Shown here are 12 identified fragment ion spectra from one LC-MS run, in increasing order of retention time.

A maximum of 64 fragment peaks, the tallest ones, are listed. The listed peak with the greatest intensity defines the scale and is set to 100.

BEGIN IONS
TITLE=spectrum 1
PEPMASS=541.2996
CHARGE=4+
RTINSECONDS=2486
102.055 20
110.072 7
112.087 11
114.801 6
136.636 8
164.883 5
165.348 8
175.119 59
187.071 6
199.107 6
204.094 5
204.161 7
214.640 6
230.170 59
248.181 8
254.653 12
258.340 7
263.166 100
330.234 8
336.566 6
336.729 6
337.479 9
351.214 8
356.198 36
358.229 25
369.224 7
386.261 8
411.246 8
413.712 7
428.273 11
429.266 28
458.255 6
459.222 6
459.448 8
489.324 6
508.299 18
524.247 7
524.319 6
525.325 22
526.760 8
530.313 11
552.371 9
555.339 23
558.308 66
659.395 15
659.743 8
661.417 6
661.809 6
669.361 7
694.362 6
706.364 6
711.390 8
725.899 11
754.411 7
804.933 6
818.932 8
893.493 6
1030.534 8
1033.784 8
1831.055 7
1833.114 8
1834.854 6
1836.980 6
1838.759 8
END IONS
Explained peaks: 102.06 (imm E); 112.09 (imm R-NH3); 175.12 (y1); 187.07 (internal GE); 214.64 (y3(2+)); 230.17 (whole tag); 254.65 (y4-NH3(2+)); 263.17 (y4(2+)); 330.23 (a1); 351.21 (internal PPR); 356.20 (y6(2+)); 358.23 (b1); 411.25 (y3-NH3); 413.71 (y7(2+)); 428.27 (y3); 429.27 (b2); 508.30 (y4-NH3); 525.33 (y4); 526.76 (y9(2+)); 530.31 (a3); 552.37 (internal PPK[TMT6plex]); 555.34 (b6(2+)); 558.31 (b3); 694.36 (y6-NH3); 711.39 (y6); 725.90 (b9(2+)); 754.41 (b10(2+)); 818.93 (b11(2+)); 893.49 (internal PPK[TMT6plex]PED)
Match: [TMT6plex]-QAEPPK[TMT6plex]PEDGEPPRR as its M+1 isotope (0.99)
Calculated monoisotopic mass: 2160.1693 Da
Share of listed intensity explained: 71%
Species: Mus musculus

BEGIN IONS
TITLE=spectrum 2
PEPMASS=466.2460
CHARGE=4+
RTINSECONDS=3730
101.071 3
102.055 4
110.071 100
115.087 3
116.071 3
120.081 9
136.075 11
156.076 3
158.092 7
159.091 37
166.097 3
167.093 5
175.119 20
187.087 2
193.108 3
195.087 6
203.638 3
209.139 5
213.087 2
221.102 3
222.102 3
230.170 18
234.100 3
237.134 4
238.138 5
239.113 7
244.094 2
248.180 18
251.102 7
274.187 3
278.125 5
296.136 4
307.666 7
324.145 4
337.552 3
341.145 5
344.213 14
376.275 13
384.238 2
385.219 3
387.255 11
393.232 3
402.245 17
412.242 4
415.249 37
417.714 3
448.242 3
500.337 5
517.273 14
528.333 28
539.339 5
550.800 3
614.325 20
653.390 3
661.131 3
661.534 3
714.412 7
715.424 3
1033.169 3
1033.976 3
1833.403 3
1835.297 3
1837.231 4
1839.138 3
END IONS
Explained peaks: 101.07 (imm Q); 110.07 (imm H); 158.09 (y1-NH3); 159.09 (imm W); 167.09 (internal GH-CO); 175.12 (y1); 195.09 (internal GH); 213.09 (internal PD); 221.10 (internal HT-H2O); 230.17 (whole tag); 239.11 (internal HT); 244.09 (internal DQ); 274.19 (y2); 278.13 (internal HTG-H2O); 296.14 (internal HTG); 307.67 (y5(2+)); 324.15 (internal WH); 341.15 (internal PDQ); 344.21 (b1); 384.24 (y3-H2O); 385.22 (y3-NH3); 387.26 (a2); 402.25 (y3); 415.25 (b2); 417.71 (y7-H2O(2+)); 500.34 (a3); 517.27 (y4); 528.33 (b3); 614.33 (y5); 714.41 (b4)
Match: [TMT6plex]-NALWHTGHTPDQVR as its M+1 isotope (0.99)
Calculated monoisotopic mass: 1859.9594 Da
Share of listed intensity explained: 72%
Species: Mus musculus

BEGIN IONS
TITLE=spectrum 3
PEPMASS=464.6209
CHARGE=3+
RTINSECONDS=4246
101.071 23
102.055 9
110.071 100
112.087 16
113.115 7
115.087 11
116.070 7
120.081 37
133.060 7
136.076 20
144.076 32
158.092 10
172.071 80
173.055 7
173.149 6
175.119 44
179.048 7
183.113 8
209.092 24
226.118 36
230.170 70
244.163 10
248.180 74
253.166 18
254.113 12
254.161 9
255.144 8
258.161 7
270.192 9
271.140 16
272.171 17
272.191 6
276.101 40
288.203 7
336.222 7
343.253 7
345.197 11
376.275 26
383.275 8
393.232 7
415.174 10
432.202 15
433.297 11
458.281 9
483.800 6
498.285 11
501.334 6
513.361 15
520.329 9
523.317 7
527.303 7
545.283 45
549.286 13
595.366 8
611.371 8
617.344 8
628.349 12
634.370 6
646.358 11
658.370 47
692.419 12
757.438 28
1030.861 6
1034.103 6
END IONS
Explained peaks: 102.06 (imm E); 110.07 (imm H); 112.09 (imm R-NH3); 158.09 (y1-NH3); 175.12 (y1); 230.17 (whole tag); 258.16 (b2(2+)); 270.19 (y2-H2O); 288.20 (y2); 458.28 (p-H2O(3+)); 483.80 (b7(2+)); 498.29 (b2-NH3); 595.37 (y5); 611.37 (b3-NH3); 692.42 (y6)
Match: [TMT6plex]-RELAPGLHLR as its M+1 isotope (0.85); else something unlisted (0.15)
Calculated monoisotopic mass: 1389.8408 Da
Share of listed intensity explained: 28%
Species: Mus musculus

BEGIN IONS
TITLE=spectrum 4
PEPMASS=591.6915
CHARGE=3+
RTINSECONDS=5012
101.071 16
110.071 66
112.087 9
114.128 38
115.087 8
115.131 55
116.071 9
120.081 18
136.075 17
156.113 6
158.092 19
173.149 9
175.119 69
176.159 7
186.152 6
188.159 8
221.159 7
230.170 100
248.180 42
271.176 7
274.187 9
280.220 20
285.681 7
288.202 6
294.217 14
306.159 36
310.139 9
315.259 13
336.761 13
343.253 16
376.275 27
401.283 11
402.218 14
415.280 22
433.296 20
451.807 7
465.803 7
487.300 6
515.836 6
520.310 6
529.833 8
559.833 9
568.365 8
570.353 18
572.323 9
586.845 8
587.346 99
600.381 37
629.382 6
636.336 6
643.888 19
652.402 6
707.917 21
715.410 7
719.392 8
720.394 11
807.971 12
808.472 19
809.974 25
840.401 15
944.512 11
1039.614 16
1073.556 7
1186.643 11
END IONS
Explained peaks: 101.07 (imm Q); 112.09 (imm R-NH3); 158.09 (y1-NH3); 175.12 (y1); 230.17 (whole tag); 271.18 (y2-NH3); 288.20 (y2); 294.22 (b1(2+)); 415.28 (b3(2+)); 465.80 (b4(2+)); 487.30 (y4); 529.83 (b5(2+)); 587.35 (b6(2+)); 600.38 (y5); 643.89 (b7(2+)); 707.92 (b8(2+)); 715.41 (y6); 944.51 (y8); 1073.56 (y9); 1186.64 (y10)
Match: [TMT6plex]-K[TMT6plex]IETQDIQALR (0.99)
Calculated monoisotopic mass: 1772.0562 Da
Share of listed intensity explained: 42%
Species: Mus musculus

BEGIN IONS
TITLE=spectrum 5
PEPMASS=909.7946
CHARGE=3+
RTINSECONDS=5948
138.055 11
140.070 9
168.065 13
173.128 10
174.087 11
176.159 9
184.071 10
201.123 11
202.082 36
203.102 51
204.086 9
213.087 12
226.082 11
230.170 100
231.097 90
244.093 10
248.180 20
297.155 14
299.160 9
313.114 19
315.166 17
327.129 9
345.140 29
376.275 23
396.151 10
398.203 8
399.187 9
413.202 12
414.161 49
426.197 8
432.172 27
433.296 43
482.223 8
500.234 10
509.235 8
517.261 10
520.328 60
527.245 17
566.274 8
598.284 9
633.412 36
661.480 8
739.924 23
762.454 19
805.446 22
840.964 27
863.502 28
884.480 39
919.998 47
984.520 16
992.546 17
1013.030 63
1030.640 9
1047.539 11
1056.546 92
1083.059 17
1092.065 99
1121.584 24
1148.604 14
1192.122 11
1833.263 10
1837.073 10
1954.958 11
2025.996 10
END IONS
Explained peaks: 173.13 (internal SL-CO); 174.09 (internal NS-CO); 184.07 (internal NS-H2O); 201.12 (internal SL); 202.08 (internal NS); 203.10 (a2); 213.09 (b2-H2O); 226.08 (internal EN-H2O); 230.17 (whole tag); 231.10 (b2); 244.09 (internal EN); 297.16 (internal NSL-H2O); 315.17 (internal NSL); 327.13 (b3-H2O); 345.14 (b3); 376.28 (y1); 414.16 (b4-H2O); 432.17 (b4); 433.30 (y2); 520.33 (y3); 527.25 (b5-H2O); 598.28 (b6-H2O); 633.41 (y4); 739.92 (y9(2+)); 762.45 (y5); 805.45 (y10(2+)); 840.96 (y11(2+)); 863.50 (y6); 884.48 (y12(2+)); 920.00 (y13(2+)); 984.52 (y14(2+)); 992.55 (y7); 1013.03 (y15(2+)); 1047.54 (y16-H2O(2+)); 1056.55 (y16(2+)); 1083.06 (y17-H2O(2+)); 1092.07 (y17(2+)); 1121.58 (y8); 1148.60 (y18(2+)); 1192.12 (y19(2+))
Match: TENSLASGEASAMK[TMT6plex]EETELSGK[TMT6plex] (0.99)
Calculated monoisotopic mass: 2726.3686 Da
Share of listed intensity explained: 84%
Species: Mus musculus

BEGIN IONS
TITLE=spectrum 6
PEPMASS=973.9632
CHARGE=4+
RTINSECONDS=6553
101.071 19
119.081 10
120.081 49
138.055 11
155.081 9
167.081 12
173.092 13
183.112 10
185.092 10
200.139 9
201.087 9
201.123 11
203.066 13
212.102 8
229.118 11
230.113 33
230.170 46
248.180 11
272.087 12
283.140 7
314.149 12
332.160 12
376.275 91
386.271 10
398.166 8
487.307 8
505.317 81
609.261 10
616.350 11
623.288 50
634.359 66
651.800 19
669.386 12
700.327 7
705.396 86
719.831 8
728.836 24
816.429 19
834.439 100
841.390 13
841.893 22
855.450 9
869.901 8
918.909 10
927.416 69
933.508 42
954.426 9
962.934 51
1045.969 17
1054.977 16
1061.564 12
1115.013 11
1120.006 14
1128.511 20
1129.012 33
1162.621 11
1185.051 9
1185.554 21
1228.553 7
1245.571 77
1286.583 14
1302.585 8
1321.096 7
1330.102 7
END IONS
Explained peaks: 101.07 (imm Q); 120.08 (imm F); 155.08 (internal GP); 167.08 (internal PS-H2O); 173.09 (internal AT); 183.11 (internal LS-H2O); 185.09 (internal PS); 201.09 (internal EA); 201.12 (internal LS); 203.07 (internal SD); 212.10 (internal GPG); 229.12 (internal VE); 230.11 (internal TQ); 230.17 (whole tag); 283.14 (internal GPQ); 314.15 (internal PSF-H2O); 332.16 (internal PSF); 376.28 (y1); 386.27 (b1); 398.17 (internal PQGD); 487.31 (y2-H2O); 505.32 (y2); 616.35 (y3-H2O); 623.29 (b10(2+)); 634.36 (y3); 651.80 (b11(2+)); 669.39 (b4); 700.33 (b12(2+)); 705.40 (y4); 719.83 (b13-H2O(2+)); 728.84 (b13(2+)); 816.43 (y5-H2O); 834.44 (y5); 841.39 (b15(2+)); 841.89 (b15(2+)+i); 855.45 (b6); 869.90 (b16(2+)); 918.91 (b17-NH3(2+)); 927.42 (b17(2+)); 933.51 (y6); 954.43 (b18-NH3(2+)); 962.93 (b18(2+)); 1045.97 (b20-H2O(2+)); 1054.98 (b20(2+)); 1061.56 (y7); 1120.01 (b21-NH3(2+)); 1128.51 (b21(2+)); 1129.01 (b21(2+)+i); 1162.62 (y8); 1185.05 (b22(2+)); 1185.55 (b22(2+)+i); 1245.57 (b10); 1302.59 (b11); 1321.10 (b25-NH3(2+))
Match: [TMT6plex]-RGPEGEGSMDGPGPQGDAPSFLSDSATQVEAEEK[TMT6plex] as its M+2 isotope (0.99)
Calculated monoisotopic mass: 3889.8318 Da
Share of listed intensity explained: 93%
Species: Mus musculus

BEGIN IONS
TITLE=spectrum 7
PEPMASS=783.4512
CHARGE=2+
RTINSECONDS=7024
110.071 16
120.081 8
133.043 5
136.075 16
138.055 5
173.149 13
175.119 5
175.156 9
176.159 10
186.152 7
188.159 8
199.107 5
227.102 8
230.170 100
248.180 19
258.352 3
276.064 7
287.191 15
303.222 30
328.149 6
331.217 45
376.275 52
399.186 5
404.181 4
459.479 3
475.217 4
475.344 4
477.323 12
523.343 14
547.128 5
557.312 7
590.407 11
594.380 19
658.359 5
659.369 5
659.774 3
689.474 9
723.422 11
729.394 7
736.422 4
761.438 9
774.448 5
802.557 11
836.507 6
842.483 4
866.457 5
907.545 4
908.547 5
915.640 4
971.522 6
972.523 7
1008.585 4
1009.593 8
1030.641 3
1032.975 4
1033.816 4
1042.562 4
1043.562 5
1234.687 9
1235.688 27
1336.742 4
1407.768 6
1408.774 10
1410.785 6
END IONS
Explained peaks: 120.08 (imm F); 230.17 (whole tag); 303.22 (a1); 328.15 (internal PET); 331.22 (b1); 376.28 (y1); 399.19 (internal PETA); 523.34 (y2); 557.31 (b3); 594.38 (y3); 658.36 (b4); 723.42 (y4); 729.39 (b5); 836.51 (y5); 842.48 (b6); 907.55 (y6); 908.55 (y6+i); 971.52 (b7); 972.52 (b7+i); 1008.59 (y7); 1009.59 (y7+i); 1042.56 (b8); 1043.56 (b8+i); 1234.69 (y9); 1235.69 (y9+i)
Match: [TMT6plex]-TPETALEAFK[TMT6plex] as its M+1 isotope (0.99)
Calculated monoisotopic mass: 1563.8914 Da
Share of listed intensity explained: 58%
Species: Mus musculus

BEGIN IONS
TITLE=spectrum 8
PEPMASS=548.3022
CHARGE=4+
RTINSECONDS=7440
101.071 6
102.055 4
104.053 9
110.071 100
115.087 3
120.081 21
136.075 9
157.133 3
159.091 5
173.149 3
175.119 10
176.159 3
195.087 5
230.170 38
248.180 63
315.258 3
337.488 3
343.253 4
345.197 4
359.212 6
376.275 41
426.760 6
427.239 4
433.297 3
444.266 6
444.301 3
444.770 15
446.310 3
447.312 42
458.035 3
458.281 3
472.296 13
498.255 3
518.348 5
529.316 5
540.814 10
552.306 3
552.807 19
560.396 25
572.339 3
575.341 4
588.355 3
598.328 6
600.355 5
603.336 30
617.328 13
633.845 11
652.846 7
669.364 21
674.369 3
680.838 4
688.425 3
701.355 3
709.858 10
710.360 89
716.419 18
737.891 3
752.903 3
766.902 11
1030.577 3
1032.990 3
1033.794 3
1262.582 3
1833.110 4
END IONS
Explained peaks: 101.07 (imm Q); 102.06 (imm E); 104.05 (imm M); 110.07 (imm H); 230.17 (whole tag); 359.21 (b1); 376.28 (y1); 427.24 (b5(2+)); 444.30 (a2); 447.31 (y2); 472.30 (b2); 518.35 (y3); 540.81 (y8(2+)); 575.34 (a3); 598.33 (y9(2+)); 603.34 (b3); 633.85 (y10(2+)); 669.36 (y11(2+)); 680.84 (b10(2+)); 688.43 (a4); 716.42 (b4); 737.89 (y12(2+))
Match: [TMT6plex]-ELMLHAADVEALQAAK[TMT6plex] plus a sodium ion in place of a proton (+21.982 Da), site not determined (0.90)
Species: Mus musculus

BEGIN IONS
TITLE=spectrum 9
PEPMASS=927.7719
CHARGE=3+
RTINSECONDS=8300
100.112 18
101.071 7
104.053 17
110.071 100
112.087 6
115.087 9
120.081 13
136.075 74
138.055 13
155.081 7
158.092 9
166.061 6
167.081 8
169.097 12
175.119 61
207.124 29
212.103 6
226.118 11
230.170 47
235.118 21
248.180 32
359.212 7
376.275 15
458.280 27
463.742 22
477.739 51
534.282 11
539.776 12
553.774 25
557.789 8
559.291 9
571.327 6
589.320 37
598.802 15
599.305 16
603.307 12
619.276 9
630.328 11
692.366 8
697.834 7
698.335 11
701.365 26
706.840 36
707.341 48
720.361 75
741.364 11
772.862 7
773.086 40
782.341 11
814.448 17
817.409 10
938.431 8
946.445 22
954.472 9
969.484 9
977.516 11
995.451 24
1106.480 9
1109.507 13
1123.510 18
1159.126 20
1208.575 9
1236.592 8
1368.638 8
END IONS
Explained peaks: 101.07 (imm Q); 104.05 (imm M); 110.07 (imm H); 112.09 (imm R-NH3); 136.08 (imm Y); 158.09 (y1-NH3); 175.12 (y1); 207.12 (internal PH-CO); 230.17 (whole tag); 235.12 (internal PH); 458.28 (b2); 477.74 (b6(2+)); 534.28 (b7(2+)); 589.32 (b3); 598.80 (b8(2+)); 599.31 (b8(2+)+i); 619.28 (y7); 692.37 (a4); 697.83 (b10-H2O(2+)); 698.34 (b10-H2O(2+)+i); 706.84 (b10(2+)); 707.34 (b10(2+)+i); 720.36 (b4); 782.34 (y8); 817.41 (b5); 938.43 (y10); 954.47 (b6); 995.45 (y11); 1106.48 (y12-NH3); 1123.51 (y12); 1236.59 (y13)
Match: [TMT6plex]-LDMMPHLETDMIQGGVYGSGGGER as its M+2 isotope (0.99)
Calculated monoisotopic mass: 2778.2978 Da
Share of listed intensity explained: 64%
Species: Mus musculus

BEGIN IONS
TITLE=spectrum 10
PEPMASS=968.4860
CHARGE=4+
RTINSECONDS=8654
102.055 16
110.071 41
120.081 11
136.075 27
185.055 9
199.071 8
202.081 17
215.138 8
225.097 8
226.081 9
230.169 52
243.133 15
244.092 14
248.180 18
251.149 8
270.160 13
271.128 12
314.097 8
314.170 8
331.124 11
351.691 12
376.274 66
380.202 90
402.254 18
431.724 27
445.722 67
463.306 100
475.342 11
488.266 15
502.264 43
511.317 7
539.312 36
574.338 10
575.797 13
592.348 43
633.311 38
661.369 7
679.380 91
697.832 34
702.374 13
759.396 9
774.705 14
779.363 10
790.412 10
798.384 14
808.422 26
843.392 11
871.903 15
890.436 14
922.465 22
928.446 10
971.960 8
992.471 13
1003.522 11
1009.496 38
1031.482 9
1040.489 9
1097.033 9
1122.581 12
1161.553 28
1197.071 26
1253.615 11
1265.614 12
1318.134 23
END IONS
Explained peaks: 102.06 (imm E); 110.07 (imm H); 120.08 (imm F); 136.08 (imm Y); 202.08 (internal SN); 215.14 (internal LE-CO); 225.10 (internal SH); 226.08 (internal NE-H2O); 230.17 (whole tag); 243.13 (internal LE); 244.09 (internal NE); 251.15 (internal HL); 270.16 (b3(2+)); 314.17 (internal LEA); 331.12 (internal SNE); 351.69 (b4(2+)); 376.27 (y1); 380.20 (b5(2+)); 402.25 (b2); 445.72 (b6(2+)); 463.31 (y2); 502.26 (b7(2+)); 511.32 (a3); 539.31 (b3); 574.34 (y3-H2O); 575.80 (b8(2+)); 592.35 (y3); 633.31 (b9(2+)); 661.37 (y4-H2O); 679.38 (y4); 697.83 (b10(2+)); 702.37 (b4); 759.40 (b5); 774.71 (b18(3+)); 779.36 (b11(2+)); 790.41 (y5-H2O); 798.38 (b19(3+)); 808.42 (y5); 843.39 (b12(2+)); 871.90 (b13(2+)); 890.44 (b6); 922.47 (y6); 928.45 (b14(2+)); 971.96 (b15(2+)); 992.47 (y7-NH3); 1003.52 (b7); 1009.50 (y7); 1031.48 (b16-H2O(2+)); 1040.49 (b16(2+)); 1097.03 (b17(2+)); 1122.58 (y8); 1161.55 (b18(2+)); 1197.07 (b19(2+)); 1253.62 (b20(2+)); 1265.61 (b9); 1318.13 (b21(2+))
Match: [TMT6plex]-TAHYGMLFDEYQGLSHLEALEILSNESESK[TMT6plex] as its M+1 isotope (0.99)
Calculated monoisotopic mass: 3868.9235 Da
Share of listed intensity explained: 92%
Species: Mus musculus

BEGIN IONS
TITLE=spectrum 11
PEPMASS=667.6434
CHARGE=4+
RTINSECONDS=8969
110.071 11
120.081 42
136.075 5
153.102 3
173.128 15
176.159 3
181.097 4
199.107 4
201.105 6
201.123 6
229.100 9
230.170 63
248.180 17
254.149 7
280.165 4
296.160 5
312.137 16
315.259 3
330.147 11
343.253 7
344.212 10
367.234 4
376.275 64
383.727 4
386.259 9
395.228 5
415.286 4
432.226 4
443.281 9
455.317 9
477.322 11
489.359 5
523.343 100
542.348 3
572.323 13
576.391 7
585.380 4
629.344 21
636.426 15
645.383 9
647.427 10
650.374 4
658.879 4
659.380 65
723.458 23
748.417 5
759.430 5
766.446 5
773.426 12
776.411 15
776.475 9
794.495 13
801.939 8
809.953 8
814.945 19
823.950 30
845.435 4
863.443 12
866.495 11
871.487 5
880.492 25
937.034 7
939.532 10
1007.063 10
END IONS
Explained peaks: 120.08 (imm F); 173.13 (internal SL-CO); 201.11 (internal PM-CO); 201.12 (internal SL); 229.10 (internal PM); 230.17 (whole tag); 312.14 (internal PMT-H2O); 330.15 (internal PMT); 344.21 (b1); 376.28 (y1); 415.29 (a2); 443.28 (b2); 455.32 (internal PK[TMT6plex]); 523.34 (y2); 542.35 (internal SPK[TMT6plex]); 572.32 (b3); 629.34 (b4); 636.43 (y3); 650.37 (b8-H2O(2+)); 659.38 (b8(2+)); 723.46 (y4); 748.42 (a5); 773.43 (b10(2+)); 776.41 (b5); 794.50 (y5); 814.95 (b11-H2O(2+)); 823.95 (b11(2+)); 845.44 (b6-H2O); 863.44 (b6); 871.49 (b12-H2O(2+)); 880.49 (b12(2+)); 937.03 (b13(2+)); 1007.06 (b15-H2O(2+))
Match: [TMT6plex]-NVEGFSPK[TMT6plex]PMTLLASLFK[TMT6plex] as its M+1 isotope (0.99)
Calculated monoisotopic mass: 2665.5486 Da
Share of listed intensity explained: 76%
Species: Mus musculus

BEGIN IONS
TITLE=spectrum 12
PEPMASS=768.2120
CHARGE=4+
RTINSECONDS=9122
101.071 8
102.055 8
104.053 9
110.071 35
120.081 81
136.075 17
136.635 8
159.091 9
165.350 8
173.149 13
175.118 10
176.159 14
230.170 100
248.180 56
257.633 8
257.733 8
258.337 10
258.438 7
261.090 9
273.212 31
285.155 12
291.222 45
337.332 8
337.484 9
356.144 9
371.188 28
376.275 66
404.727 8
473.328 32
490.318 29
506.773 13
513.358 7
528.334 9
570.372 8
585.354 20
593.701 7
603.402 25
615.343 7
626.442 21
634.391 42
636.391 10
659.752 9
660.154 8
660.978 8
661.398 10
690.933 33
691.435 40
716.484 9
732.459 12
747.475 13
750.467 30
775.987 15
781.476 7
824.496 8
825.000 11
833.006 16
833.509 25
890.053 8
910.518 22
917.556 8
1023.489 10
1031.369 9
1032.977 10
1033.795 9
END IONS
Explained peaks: 102.06 (imm E); 104.05 (imm M); 230.17 (whole tag); 285.16 (internal IGN); 376.28 (y1); 490.32 (y2); 603.40 (y3); 634.39 (b8(2+)); 690.93 (b9(2+)); 691.44 (b9(2+)+i); 716.48 (y4); 747.48 (b10(2+)); 775.99 (b11(2+)); 824.50 (b12-NH3(2+)); 825.00 (b12-NH3(2+)+i); 833.01 (b12(2+)); 833.51 (b12(2+)+i); 917.56 (y6)
Match: [TMT6plex]-K[TMT6plex]NLAGPVEIIGNIMEISNLLNK[TMT6plex] as its M+2 isotope (0.90)
Calculated monoisotopic mass: 3066.8084 Da
Share of listed intensity explained: 39%
Species: Mus musculus

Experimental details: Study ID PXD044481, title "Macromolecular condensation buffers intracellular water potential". Source organism: Mus musculus. Primary mouse lung fibroblasts were adapted for two weeks to different temperatures and medium osmolarities to study proteome and phosphoproteome adaptation to changes in water potential. Ten samples (five conditions in duplicate) were TMT-labelled, pooled and fractionated. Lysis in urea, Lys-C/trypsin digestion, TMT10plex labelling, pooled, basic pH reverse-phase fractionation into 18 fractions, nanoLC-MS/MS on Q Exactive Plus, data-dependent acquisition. Sample conditions: material: primary lung fibroblasts; tmt channels: control, hypoosmotic, hyperosmotic, low temperature, high temperature (duplicates) mixed in one run. Proteins were digested with trypsin. Acquired with HCD fragmentation.